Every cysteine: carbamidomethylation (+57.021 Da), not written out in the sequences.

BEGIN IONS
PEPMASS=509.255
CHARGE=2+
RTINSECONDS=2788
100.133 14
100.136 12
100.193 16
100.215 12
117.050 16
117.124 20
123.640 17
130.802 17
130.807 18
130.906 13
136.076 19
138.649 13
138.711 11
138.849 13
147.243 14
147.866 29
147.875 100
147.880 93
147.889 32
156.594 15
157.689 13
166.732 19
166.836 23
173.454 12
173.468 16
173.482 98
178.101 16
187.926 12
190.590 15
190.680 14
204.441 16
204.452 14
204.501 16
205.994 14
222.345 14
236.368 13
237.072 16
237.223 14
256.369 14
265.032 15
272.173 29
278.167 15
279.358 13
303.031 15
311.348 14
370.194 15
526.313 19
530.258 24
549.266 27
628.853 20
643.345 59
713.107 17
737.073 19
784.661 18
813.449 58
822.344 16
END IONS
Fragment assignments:
m/z 272.17: y2 +PR
m/z 530.26: y4 +EE
m/z 643.35: y5 +L
m/z 813.45: y7 +GL
Candidate sequences:
1. GM[+15.9949]GLLEEPR (very likely, 90%)
PTMs: oxidation on M2
Formula: C42H72N12O15S
Calculated mass: 1016.4961 Da
Share of listed intensity explained: 14%
Cleavages seen: 4 of 8
Neutral mass: 1016.495 Da

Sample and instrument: The material is from Nitratidesulfovibrio vulgaris str. Hildenborough. Experimental condition: strain: Hildenborough DSM 644; material: whole cell pellet; treatment: no sulfamethoxazole; dose: 0 µM; medium: hydrogen, acetate, sulfate; time: day 31, late stationary phase; extract: tryptic digest of crude extract. The sample was digested using trypsin. Fragmentation was carried out by HCD, with Orbitrap Fusion as the instrument.